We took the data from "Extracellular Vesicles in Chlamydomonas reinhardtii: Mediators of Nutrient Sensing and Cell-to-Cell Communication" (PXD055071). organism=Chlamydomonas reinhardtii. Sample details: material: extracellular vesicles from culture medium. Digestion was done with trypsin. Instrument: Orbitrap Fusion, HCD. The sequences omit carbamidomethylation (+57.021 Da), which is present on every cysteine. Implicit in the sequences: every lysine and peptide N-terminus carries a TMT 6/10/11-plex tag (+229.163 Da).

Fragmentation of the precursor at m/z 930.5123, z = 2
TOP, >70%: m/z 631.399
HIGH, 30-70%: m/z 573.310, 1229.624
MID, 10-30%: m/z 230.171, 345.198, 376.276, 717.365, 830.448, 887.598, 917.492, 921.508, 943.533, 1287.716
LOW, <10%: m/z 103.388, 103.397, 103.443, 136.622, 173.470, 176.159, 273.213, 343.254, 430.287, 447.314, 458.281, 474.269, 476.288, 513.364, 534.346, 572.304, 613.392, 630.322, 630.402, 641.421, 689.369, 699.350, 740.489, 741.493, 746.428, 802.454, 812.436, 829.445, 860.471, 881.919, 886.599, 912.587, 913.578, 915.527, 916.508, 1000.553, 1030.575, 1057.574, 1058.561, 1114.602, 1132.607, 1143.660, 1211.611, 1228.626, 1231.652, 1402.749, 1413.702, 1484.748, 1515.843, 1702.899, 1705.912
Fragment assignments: 376.276: y1, 447.314: y2, 534.346: y3, 631.399: y4, 746.428: y5, 860.471: y7, 917.492: y8, 1030.575: y9, 1143.660: y10, 1287.716: y12, 1402.749: y13, 345.198: b1, 458.281: b2, 573.310: b3, 717.365: b5, 830.448: b6, 943.533: b7, 1000.553: b8, 1057.574: b9, 1114.602: b10, 1229.624: b11, 1413.702: b13, 1484.748: b14, 613.392: y4-H2O, 699.350: b5-H2O, 812.436: b6-H2O, 1211.611: b11-H2O, 430.287: a2, 689.369: a5, 802.454: a6, 921.508: parent-H2O²⁺, 230.171: intact tag
Proposed peptide: DLDGSLIGGGDPSAK
Estimated probability: 99%
Modifications: only the fixed ones; Calculated mass: 1859.0042 Da; Error: +3.1 ppm; Cleavages seen: 13 of 14; Protein match: Fibrocystin-L (CHLRE_07g340450v5, A0A2K3DKH4); Measured neutral mass: 1859.010 Da; Residues the ladder does not order: G4-S5